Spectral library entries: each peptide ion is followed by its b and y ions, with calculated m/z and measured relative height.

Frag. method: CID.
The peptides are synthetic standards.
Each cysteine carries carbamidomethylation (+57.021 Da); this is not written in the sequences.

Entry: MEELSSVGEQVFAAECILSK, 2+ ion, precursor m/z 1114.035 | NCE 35
347.229 | 3 = y3
390.133 | 4 = b3
460.313 | 2 = y4
503.217 | 5 = b4
569.302 | 1 = y10 2+
590.249 | 3 = b5
620.344 | 12 = y5
633.332 | 1 = y11 2+
677.281 | 2 = b6
726.364 | 1 = y13 2+
749.386 | 20 = y6
776.349 | 7 = b7
819.414 | 1 = y15 2+
820.423 | 29 = y7
833.371 | 2 = b8
862.930 | 1 = y16 2+
891.460 | 34 = y8
919.472 | 5 = y17 2+
962.414 | 4 = b9
983.993 | 6 = y18 2+
1038.529 | 57 = y9
1048.514 | 2 = y19 2+
1090.472 | 8 = b10
1137.597 | 21 = y10
1189.541 | 14 = b11
1265.656 | 23 = y11
1336.609 | 8 = b12
1394.698 | 13 = y12
1407.646 | 6 = b13
1451.720 | 100 = y13
1478.683 | 5 = b14
1550.788 | 14 = y14
1607.726 | 4 = b15
1637.820 | 13 = y15
1724.852 | 13 = y16
1767.756 | 1 = b16
1837.936 | 1 = y17
1880.840 | 2 = b17
1966.979 | 1 = y18
1993.925 | 2 = b18

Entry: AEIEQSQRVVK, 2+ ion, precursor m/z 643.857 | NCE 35
201.087 | 7 = b2
246.181 | 6 = y2
314.171 | 7 = b3
315.208 | 1 = y5 2+
345.250 | 9 = y3
358.724 | 1 = y6 2+
422.754 | 10 = y7 2+
443.214 | 9 = b4
471.736 | 15 = b8 2+
487.275 | 12 = y8 2+
501.351 | 19 = y4
521.270 | 10 = b9 2+
543.817 | 100 = y9 2+
570.804 | 9 = b10 2+
571.272 | 7 = b5
608.338 | 9 = y10 2+
629.409 | 16 = y5
658.304 | 2 = b6
716.441 | 29 = y6
786.363 | 4 = b7
844.500 | 29 = y7
942.464 | 17 = b8
973.543 | 21 = y8
1041.532 | 27 = b9
1086.627 | 9 = y9
1140.601 | 51 = b10
1215.669 | 1 = y10

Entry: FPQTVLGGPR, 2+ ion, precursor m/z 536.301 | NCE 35
175.119 | 1 = y1
245.128 | 7 = b2
250.153 | 1 = y5 2+
272.172 | 2 = y2
299.687 | 1 = y6 2+
329.193 | 7 = y3
350.211 | 1 = y7 2+
373.187 | 4 = b3
386.215 | 32 = y4
414.240 | 5 = y8 2+
462.767 | 100 = y9 2+
474.235 | 6 = b4
499.299 | 40 = y5
573.303 | 9 = b5
598.367 | 21 = y6
686.387 | 7 = b6
699.415 | 41 = y7
743.409 | 2 = b7
800.430 | 1 = b8
827.473 | 36 = y8
897.483 | 1 = b9
924.526 | 3 = y9

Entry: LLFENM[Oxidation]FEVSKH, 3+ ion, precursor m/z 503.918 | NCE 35
156.077 | 1 = y1
186.106 | 1 = y3 2+
227.175 | 10 = b2
284.172 | 1 = y2
300.161 | 1 = y5 2+
371.204 | 1 = y3
373.695 | 1 = y6 2+
374.244 | 1 = b3
447.213 | 1 = y7 2+
470.272 | 1 = y4
504.234 | 1 = y8 2+
568.756 | 5 = y9 2+
599.315 | 1 = y5
617.329 | 1 = b5
642.290 | 100 = y10 2+
677.839 | 1 = b11 2+
698.832 | 12 = y11 2+
746.383 | 1 = y6
764.365 | 1 = b6
893.419 | 1 = y7
911.433 | 1 = b7
1007.461 | 1 = y8
1040.476 | 1 = b8
1139.544 | 1 = b9
1226.576 | 1 = b10

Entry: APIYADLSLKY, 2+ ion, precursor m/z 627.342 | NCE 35
182.081 | 10 = y1
282.181 | 15 = b3
310.176 | 28 = y2
312.192 | 1 = y5 2+
405.224 | 1 = y7 2+
423.260 | 10 = y3
445.245 | 24 = b4
486.755 | 2 = y8 2+
510.292 | 22 = y4
516.282 | 15 = b5
536.805 | 40 = b10 2+
543.297 | 20 = y9 2+
591.824 | 98 = y10 2+
631.309 | 2 = b6
738.403 | 30 = y6
744.393 | 17 = b7
809.440 | 65 = y7
831.425 | 11 = b8
944.509 | 56 = b9
972.504 | 100 = y8
1072.604 | 39 = b10
1085.588 | 37 = y9
1182.641 | 2 = y10

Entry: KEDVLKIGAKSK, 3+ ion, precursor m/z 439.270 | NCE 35
147.113 | 2 = y1
187.090 | 1 = b3 2+
217.142 | 1 = y4 2+
234.145 | 3 = y2
236.624 | 1 = b4 2+
245.653 | 1 = y5 2+
258.145 | 2 = b2
293.166 | 11 = b5 2+
302.195 | 28 = y6 2+
357.213 | 7 = b6 2+
362.240 | 2 = y3
366.242 | 5 = y7 2+
373.172 | 7 = b3
413.755 | 19 = b7 2+
422.784 | 2 = y8 2+
433.277 | 3 = y4
472.240 | 39 = b4
472.319 | 39 = y9 2+
477.785 | 1 = b9 2+
490.298 | 41 = y5
529.832 | 19 = y10 2+
541.832 | 11 = b10 2+
585.324 | 80 = b5
585.348 | 80 = b11 2+
594.353 | 100 = y11 2+
603.382 | 22 = y6
713.419 | 20 = b6
731.477 | 2 = y7
826.503 | 1 = b7
844.561 | 1 = y8
883.525 | 1 = b8
943.630 | 1 = y9
954.562 | 2 = b9
1058.657 | 1 = y10

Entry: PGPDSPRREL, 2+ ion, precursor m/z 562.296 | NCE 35
252.134 | 2 = b3
261.145 | 1 = y2
335.703 | 1 = y5 2+
354.177 | 1 = b7 2+
367.161 | 50 = b4
379.219 | 100 = y6 2+
417.246 | 7 = y3
432.228 | 10 = b8 2+
436.733 | 5 = y7 2+
454.193 | 17 = b5
485.259 | 8 = y8 2+
496.749 | 30 = b9 2+
513.770 | 12 = y9 2+
551.246 | 1 = b6
573.347 | 1 = y4
670.399 | 4 = y5
707.347 | 3 = b7
757.432 | 46 = y6
863.448 | 1 = b8
872.458 | 1 = y7
969.511 | 1 = y8
992.491 | 1 = b9
1026.533 | 1 = y9

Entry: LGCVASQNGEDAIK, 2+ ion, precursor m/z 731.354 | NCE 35
260.197 | 6 = y2
331.143 | 31 = b3
331.234 | 31 = y3
373.688 | 1 = y7 2+
430.212 | 12 = b4
437.717 | 1 = y8 2+
446.261 | 12 = y4
481.233 | 1 = y9 2+
501.249 | 22 = b5
575.304 | 4 = y5
588.281 | 5 = b6
632.325 | 22 = y6
646.301 | 21 = y12 2+
674.812 | 5 = y13 2+
716.340 | 11 = b7
746.368 | 41 = y7
830.383 | 5 = b8
874.427 | 20 = y8
887.404 | 1 = b9
961.458 | 100 = y9
1016.447 | 9 = b10
1032.496 | 95 = y10
1131.474 | 29 = b11
1131.564 | 29 = y11
1202.511 | 8 = b12
1291.595 | 1 = y12
1315.595 | 18 = b13
1348.616 | 1 = y13

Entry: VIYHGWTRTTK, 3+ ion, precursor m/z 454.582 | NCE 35
147.113 | 1 = y1
213.160 | 5 = b2
248.160 | 1 = y2
253.158 | 1 = y4 2+
257.145 | 1 = b4 2+
285.655 | 1 = b5 2+
303.682 | 1 = y5 2+
349.208 | 1 = y3
376.223 | 1 = b3
378.695 | 1 = b6 2+
396.722 | 1 = y6 2+
425.233 | 5 = y7 2+
429.219 | 1 = b7 2+
493.762 | 7 = y8 2+
505.309 | 1 = y4
507.269 | 1 = b8 2+
513.282 | 1 = b4
557.793 | 7 = b9 2+
575.294 | 100 = y9 2+
606.357 | 1 = y5
608.317 | 1 = b10 2+
631.836 | 9 = y10 2+
756.383 | 1 = b6
792.436 | 1 = y6
849.458 | 3 = y7
857.430 | 1 = b7
986.517 | 1 = y8
1114.579 | 1 = b9

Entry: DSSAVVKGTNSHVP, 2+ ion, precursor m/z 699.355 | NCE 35
203.066 | 1 = b2
215.139 | 1 = y2
290.098 | 1 = b3
344.187 | 1 = b7 2+
352.198 | 1 = y3
356.175 | 1 = y7 2+
361.135 | 1 = b4
372.698 | 1 = b8 2+
420.222 | 1 = y8 2+
423.222 | 1 = b9 2+
439.230 | 1 = y4
460.204 | 4 = b5
480.243 | 1 = b10 2+
519.291 | 1 = y10 2+
553.273 | 1 = y5
554.809 | 1 = y11 2+
559.272 | 3 = b6
592.289 | 34 = b12 2+
598.325 | 1 = y12 2+
641.823 | 100 = b13 2+
641.841 | 100 = y13 2+
654.321 | 1 = y6
687.367 | 1 = b7
711.342 | 1 = y7
744.389 | 1 = b8
839.437 | 2 = y8
845.436 | 1 = b9
938.505 | 2 = y9
959.479 | 1 = b10
1037.574 | 1 = y10
1046.511 | 2 = b11
1108.611 | 1 = y11
1183.570 | 2 = b12
1195.643 | 1 = y12
1282.639 | 1 = b13
1282.675 | 1 = y13

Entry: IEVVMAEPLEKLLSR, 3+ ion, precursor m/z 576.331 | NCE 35
175.119 | 1 = y1
243.134 | 14 = b2
262.151 | 1 = y2
308.711 | 1 = y5 2+
342.202 | 8 = b3
373.232 | 1 = y6 2+
375.235 | 1 = y3
429.774 | 1 = y7 2+
441.271 | 4 = b4
478.300 | 9 = y8 2+
488.319 | 1 = y4
542.822 | 3 = y9 2+
616.414 | 1 = y5
620.336 | 1 = b11 2+
643.860 | 37 = y11 2+
676.878 | 1 = b12 2+
693.395 | 42 = y12 2+
742.929 | 100 = y13 2+
745.457 | 1 = y6
772.391 | 1 = b7
776.936 | 1 = b14 2+
807.450 | 9 = y14 2+
858.541 | 1 = y7
869.444 | 1 = b8
955.594 | 1 = y8
982.528 | 1 = b9
1084.636 | 1 = y9
1111.570 | 1 = b10
1155.673 | 1 = y10
1239.665 | 1 = b11
1352.749 | 1 = b12

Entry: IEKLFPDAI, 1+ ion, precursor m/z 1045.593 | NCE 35
318.166 | 1 = y3
371.229 | 7 = b3
415.219 | 18 = y4
484.313 | 10 = b4
562.287 | 29 = y5
631.381 | 100 = b5
675.371 | 4 = y6
728.434 | 3 = b6
803.466 | 19 = y7
843.461 | 21 = b7
914.498 | 44 = b8
932.509 | 6 = y8

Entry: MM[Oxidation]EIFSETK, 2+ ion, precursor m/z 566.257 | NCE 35
232.621 | 1 = y4 2+
248.160 | 14 = y2
279.083 | 25 = b2
306.155 | 1 = y5 2+
362.697 | 1 = y6 2+
377.203 | 3 = y3
408.126 | 17 = b3
427.219 | 1 = y7 2+
464.235 | 21 = y4
521.210 | 18 = b4
611.304 | 51 = y5
668.278 | 6 = b5
724.388 | 31 = y6
755.310 | 1 = b6
853.430 | 100 = y7
884.353 | 8 = b7
985.401 | 2 = b8
1000.466 | 16 = y8

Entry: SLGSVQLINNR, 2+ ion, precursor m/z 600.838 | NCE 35
175.119 | 2 = y1
201.123 | 7 = b2
258.145 | 5 = b3
289.162 | 13 = y2
315.190 | 1 = y5 2+
345.177 | 6 = b4
379.219 | 2 = y6 2+
403.205 | 97 = y3
428.754 | 3 = y7 2+
444.245 | 16 = b5
472.270 | 1 = y8 2+
500.780 | 37 = y9 2+
516.289 | 67 = y4
557.322 | 4 = y10 2+
572.304 | 15 = b6
629.373 | 48 = y5
685.388 | 24 = b7
757.432 | 100 = y6
798.472 | 28 = b8
856.500 | 25 = y7
912.515 | 7 = b9
943.532 | 7 = y8
1000.553 | 39 = y9
1026.558 | 4 = b10